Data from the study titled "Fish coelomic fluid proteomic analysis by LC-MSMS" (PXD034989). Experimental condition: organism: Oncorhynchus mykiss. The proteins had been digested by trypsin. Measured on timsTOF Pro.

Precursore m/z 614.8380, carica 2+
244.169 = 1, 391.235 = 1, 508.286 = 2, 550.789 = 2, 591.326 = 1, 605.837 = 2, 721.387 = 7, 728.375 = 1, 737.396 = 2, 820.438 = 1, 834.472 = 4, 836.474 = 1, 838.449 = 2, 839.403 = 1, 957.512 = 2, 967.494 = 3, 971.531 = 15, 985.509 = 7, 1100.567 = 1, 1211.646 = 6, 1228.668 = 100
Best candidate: KEHITQTFPK
Est. probability: 0.99
PTMs: none
Molecular formula: C56H89N15O16
Theoretical neutral mass: 1227.6612 Da
Explained intensity: 94%
Bond coverage: 7 of 9
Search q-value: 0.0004
Neutral mass: 1227.661 Da
Order not shown by the fragments: T5-Q6, P9-K10
Marked peaks:
ion	m/z
y2	244.17
y3	391.24
b4	508.29
y9++	550.79
b5-H2O	591.33
p-H2O++	605.84
y6	721.39
b6	737.40
b7-H2O	820.44
y7	834.47
b7	838.45
a8	957.51
b8-H2O	967.49
y8	971.53
b8	985.51
y9	1100.57
p	1228.67